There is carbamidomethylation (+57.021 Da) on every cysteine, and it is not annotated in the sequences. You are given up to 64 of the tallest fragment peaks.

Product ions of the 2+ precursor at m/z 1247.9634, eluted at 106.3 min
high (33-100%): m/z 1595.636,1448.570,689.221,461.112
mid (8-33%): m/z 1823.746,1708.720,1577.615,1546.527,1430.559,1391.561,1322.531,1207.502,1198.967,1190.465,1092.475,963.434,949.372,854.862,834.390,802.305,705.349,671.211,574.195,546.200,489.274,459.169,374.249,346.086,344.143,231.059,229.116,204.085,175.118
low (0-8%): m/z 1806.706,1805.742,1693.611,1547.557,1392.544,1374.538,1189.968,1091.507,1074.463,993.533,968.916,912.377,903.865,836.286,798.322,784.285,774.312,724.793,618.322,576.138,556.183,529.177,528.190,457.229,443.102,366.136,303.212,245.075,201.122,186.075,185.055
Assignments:
y1	175.118
internal DI-CO	201.122
internal DI	229.116
b2	231.059
internal DE	245.075
y2	303.212
internal DDI	344.143
b3	346.086
y3	374.249
b4-H2O	443.102
internal DIDL	457.229
internal DDDI	459.169
b4	461.112
y4	489.274
a5	546.200
b5-H2O	556.183
b5	574.195
y5	618.322
b6-H2O	671.211
b6	689.221
y6	705.349
y13-H3PO4^2+	724.793
a7	774.312
y14-H3PO4^2+	798.322
b7	802.305
y7	834.390
y15-H3PO4^2+	854.862
y16-H3PO4^2+	912.377
b8	949.372
y8	963.434
y17-H3PO4^2+	968.916
y9-H2O	1074.463
y9	1092.475
parent-H3PO4^2+	1198.967
y10	1207.502
y11	1322.531
y12-H3PO4	1391.561
y13-H3PO4	1448.570
y14-H3PO4	1595.636
y14	1693.611
y15-H3PO4	1708.720
y15	1806.706
y16-H3PO4	1823.746
Peptide call: DDDDIDLFGS(ph)DDEEESEDAKR (prob. 0.99)
Modified residues: phosphorylation on S10 | Molecular formula: C96H144N25O51P | Precursor mass error: -2.3 ppm | From protein: Elongation factor 1-beta (Eef1b2, A6IPG1) | Observed mass: 2493.912 Da | Order taken from the database: G9-S10

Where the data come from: Species listed for the study: Macaca mulatta and Rattus norvegicus. Protein digestion was performed with trypsin. For these measurements the instrument was Q Exactive.